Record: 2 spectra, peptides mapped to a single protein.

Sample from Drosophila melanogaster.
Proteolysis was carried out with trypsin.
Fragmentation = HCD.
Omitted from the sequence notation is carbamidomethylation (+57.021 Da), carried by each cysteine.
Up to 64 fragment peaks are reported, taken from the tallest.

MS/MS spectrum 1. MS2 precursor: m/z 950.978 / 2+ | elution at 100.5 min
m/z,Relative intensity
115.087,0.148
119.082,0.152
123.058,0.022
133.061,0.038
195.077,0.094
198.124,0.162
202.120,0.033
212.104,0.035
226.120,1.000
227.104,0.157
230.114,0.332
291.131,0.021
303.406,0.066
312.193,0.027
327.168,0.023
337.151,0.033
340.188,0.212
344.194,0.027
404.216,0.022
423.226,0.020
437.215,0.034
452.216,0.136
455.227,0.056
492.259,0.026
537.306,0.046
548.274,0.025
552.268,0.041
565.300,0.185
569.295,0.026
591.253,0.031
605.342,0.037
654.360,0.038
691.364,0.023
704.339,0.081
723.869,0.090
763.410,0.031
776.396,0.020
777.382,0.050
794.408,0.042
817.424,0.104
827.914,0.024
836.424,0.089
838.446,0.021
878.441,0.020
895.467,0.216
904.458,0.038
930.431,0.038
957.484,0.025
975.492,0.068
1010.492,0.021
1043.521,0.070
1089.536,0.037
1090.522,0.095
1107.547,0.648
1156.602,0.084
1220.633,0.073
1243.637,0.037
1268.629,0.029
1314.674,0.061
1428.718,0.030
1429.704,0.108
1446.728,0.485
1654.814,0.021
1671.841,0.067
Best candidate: TQPQPEIPDGPSHLLSAN
Conf.: 0.99
Peak identities:
y1: 133.061
QP-CO internal: 198.124
a2: 202.120
b2-H2O: 212.104
QP internal: 226.120
PE internal: 227.104
b2: 230.114
y3: 291.131
b3: 327.168
PEI internal: 340.188
y4: 404.216
b4-H2O: 437.215
PQPE internal: 452.216
b4: 455.227
PEIPD internal: 552.268
PQPEI internal: 565.300
PDGPSH internal: 591.253
y6: 654.360
y14++: 723.869
b7-H2O: 776.396
b7-NH3: 777.382
b7: 794.408
y16-NH3++: 827.914
y16++: 836.424
y8: 838.446
y9-NH3: 878.441
y9: 895.467
y10: 1010.492
y11-H2O: 1089.536
y11-NH3: 1090.522
y11: 1107.547
y12: 1220.633
y14-H2O: 1428.718
y14-NH3: 1429.704
y14: 1446.728
y16-NH3: 1654.814
y16: 1671.841

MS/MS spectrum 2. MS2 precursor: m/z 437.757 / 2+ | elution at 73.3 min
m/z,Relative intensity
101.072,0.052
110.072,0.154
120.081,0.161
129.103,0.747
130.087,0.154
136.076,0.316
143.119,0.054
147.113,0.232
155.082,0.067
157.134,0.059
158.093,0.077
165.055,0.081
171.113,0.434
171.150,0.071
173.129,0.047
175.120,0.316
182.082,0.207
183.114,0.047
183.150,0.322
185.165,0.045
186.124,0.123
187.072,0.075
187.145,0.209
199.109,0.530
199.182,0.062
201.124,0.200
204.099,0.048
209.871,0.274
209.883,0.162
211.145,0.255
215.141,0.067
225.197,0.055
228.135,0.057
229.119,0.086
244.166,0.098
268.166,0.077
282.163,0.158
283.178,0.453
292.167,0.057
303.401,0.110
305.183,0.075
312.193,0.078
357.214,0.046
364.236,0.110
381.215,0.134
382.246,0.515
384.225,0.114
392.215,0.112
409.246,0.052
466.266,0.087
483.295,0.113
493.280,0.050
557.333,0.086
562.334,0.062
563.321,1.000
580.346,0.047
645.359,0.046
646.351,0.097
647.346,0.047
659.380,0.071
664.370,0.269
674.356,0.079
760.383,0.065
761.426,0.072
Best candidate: LPTPGKVY
Conf.: 0.99
Peak identities:
Y immonium: 136.076
y1: 182.082
a2: 183.150
b2: 211.145
y5++: 282.163
PGK internal: 283.178
b3: 312.193
y7++: 381.215
PGKV internal: 382.246
TPGK internal: 384.225
b4: 409.246
b5: 466.266
y5: 563.321
PTPGKV internal: 580.346
y6-NH3: 647.346
y6: 664.370
y7: 761.426

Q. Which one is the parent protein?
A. NADH dehydrogenase [ubiquinone] 1 alpha subcomplex subunit 7 (ND-B14.5A, Q8SYB3).

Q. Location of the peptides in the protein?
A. TQPQPEIPDGPSHLLSAN (38-55), LPTPGKVY (93-100).

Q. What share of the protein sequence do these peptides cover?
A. 25% of the protein: 26 of 103 residues.